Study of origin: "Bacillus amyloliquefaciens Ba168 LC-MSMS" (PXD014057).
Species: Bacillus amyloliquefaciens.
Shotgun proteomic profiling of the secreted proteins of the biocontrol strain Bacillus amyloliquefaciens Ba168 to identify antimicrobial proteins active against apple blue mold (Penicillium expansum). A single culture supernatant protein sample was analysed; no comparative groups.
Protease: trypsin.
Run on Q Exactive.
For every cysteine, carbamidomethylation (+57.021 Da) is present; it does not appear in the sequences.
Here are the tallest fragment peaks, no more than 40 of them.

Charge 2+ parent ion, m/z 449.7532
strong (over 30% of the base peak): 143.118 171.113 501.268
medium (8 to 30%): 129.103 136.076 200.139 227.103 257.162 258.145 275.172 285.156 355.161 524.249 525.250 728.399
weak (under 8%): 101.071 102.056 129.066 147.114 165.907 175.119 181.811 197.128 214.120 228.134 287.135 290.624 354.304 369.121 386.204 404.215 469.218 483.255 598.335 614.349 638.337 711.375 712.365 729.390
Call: AVNIPEQK [99%]
Formula: C39H67N11O13
Error: -0.1 ppm
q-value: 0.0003
What each peak is:
147.114 y(1)
275.172 y(2)
404.215 y(3)
501.268 y(4)
614.349 y(5)
728.399 y(6)
171.113 b(2)
285.156 b(3)
129.103 y(1)-18
258.145 y(2)-17
386.204 y(3)-18
483.255 y(4)-18
711.375 y(6)-17
143.118 a(2)
257.162 a(3)
200.139 internal NI-28
214.120 internal VN
227.103 internal PE
228.134 internal NI
355.161 internal PEQ
101.071 Q immonium
102.056 E immonium